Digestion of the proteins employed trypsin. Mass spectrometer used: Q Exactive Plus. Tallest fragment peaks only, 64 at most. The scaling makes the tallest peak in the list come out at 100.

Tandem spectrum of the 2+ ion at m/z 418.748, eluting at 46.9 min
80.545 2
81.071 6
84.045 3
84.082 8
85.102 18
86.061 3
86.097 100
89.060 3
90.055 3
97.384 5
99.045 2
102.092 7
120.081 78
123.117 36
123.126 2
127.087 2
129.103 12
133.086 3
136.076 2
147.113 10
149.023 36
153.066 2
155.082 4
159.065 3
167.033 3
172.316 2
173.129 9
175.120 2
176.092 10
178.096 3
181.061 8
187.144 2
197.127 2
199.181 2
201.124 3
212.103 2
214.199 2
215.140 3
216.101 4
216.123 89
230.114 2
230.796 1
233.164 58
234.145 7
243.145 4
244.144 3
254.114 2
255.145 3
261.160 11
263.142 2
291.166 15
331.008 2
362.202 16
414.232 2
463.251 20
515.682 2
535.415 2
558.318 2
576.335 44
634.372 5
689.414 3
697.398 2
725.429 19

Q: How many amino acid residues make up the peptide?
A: Residue count: 8.

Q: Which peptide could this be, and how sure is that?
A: FIITAGSK
Probability: 99%

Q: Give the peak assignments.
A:
ion	m/z
imm. K-NH3	84.08
imm. L/I	86.10
imm. F	120.08
y1-H2O	129.10
y1	147.11
internal-IT-CO	187.14
internal-IT-H2O	197.13
internal-TAG-H2O	212.10
internal-IT	215.14
internal-TAG	230.11
a2	233.16
y2	234.15
b2	261.16
y3	291.17
y4	362.20
y5	463.25
y6	576.34
y7	689.41